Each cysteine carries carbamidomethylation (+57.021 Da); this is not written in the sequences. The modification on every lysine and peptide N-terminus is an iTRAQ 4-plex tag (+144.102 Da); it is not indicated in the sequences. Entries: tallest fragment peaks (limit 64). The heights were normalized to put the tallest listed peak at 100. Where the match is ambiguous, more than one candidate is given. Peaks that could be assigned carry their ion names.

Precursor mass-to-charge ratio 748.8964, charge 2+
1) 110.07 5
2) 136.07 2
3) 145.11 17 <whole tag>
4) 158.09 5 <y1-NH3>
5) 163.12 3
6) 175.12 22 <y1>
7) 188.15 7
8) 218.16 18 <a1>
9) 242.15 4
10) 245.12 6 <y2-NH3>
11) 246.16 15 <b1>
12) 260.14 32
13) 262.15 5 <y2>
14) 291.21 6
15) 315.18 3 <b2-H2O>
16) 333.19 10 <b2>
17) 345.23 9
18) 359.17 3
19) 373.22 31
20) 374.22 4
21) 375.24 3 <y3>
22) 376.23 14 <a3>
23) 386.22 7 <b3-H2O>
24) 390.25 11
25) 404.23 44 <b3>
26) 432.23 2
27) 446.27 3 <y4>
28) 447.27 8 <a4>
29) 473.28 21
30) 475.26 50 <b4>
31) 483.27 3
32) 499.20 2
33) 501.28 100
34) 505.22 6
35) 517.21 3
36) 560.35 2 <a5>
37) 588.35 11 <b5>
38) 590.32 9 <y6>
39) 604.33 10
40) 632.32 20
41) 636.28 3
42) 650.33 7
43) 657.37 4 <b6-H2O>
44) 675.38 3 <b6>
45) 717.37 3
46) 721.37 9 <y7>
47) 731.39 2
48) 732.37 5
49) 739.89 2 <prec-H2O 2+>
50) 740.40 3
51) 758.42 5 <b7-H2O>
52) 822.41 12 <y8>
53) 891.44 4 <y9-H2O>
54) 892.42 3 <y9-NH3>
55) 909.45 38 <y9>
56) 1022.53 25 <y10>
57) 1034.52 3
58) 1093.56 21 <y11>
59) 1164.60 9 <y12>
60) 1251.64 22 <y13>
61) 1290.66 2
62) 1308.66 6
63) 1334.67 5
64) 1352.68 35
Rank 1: TSAALSTMGSAISR
Est. probability: 0.99
Could also be: none
Elemental formula: C58[13C]3H109N18[15N]O22S
Theoretical neutral mass: 1495.7786 Da
Bonds covered: 12 of 13
Organism: Mus musculus

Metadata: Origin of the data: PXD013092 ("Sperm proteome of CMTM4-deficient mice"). Organism of origin: Mus musculus. Conditions of this sample: material: sperm; itraq mix: Cmtm4 knockout and wild type. The peptides result from digestion with trypsin. Spectra from Q Exactive.